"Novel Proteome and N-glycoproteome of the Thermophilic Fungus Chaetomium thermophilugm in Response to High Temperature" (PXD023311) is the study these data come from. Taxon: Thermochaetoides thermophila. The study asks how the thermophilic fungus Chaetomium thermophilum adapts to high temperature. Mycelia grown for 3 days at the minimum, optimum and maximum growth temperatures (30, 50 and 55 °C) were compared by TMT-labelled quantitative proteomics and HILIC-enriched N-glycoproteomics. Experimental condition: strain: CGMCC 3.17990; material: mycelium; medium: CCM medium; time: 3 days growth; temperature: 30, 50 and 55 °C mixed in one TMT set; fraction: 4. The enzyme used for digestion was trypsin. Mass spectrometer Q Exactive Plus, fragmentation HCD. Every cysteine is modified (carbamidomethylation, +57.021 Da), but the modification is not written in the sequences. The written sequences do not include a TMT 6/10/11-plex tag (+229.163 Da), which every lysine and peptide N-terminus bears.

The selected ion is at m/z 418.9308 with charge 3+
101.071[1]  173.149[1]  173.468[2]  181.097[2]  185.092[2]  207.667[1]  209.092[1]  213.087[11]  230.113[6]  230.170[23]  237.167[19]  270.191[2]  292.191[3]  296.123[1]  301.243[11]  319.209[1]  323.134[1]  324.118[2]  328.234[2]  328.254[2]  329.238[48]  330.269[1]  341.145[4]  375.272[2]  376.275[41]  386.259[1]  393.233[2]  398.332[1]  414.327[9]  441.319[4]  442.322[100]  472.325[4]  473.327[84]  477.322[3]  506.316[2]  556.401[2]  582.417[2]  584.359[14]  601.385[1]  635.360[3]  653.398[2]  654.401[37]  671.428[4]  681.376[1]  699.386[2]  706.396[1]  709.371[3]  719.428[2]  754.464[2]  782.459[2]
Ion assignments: 376.275 [y1 +K], 473.327 [y2 +P], 237.167 [y2++], 601.385 [y3 +Q], 329.238 [b1 +V], 442.322 [b2 +I], 654.401 [b4 +PD], 782.459 [b5 +Q], 584.359 [y3-NH3], 699.386 [y4-NH3], 301.243 [a1], 414.327 [a2], 754.464 [a5], 185.092 [internal PD-CO], 213.087 [internal PD], 341.145 [internal PDQ], 101.071 [imm. Q], 230.170 [whole tag]
Possible identities:
1. VIPDQPK (0.99)
Modifications: only the fixed ones
Formula: C52[13C]8H101N11[15N]2O15
Monoisotopic mass: 1253.7749 Da
Error: -3.5 ppm
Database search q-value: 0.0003
Protein match: NADH-ubiquinone oxidoreductase (CTHT_0010950, G0S0R3)
Protein's organism: Chaetomium thermophilum
Residues the ladder does not order: P3-D4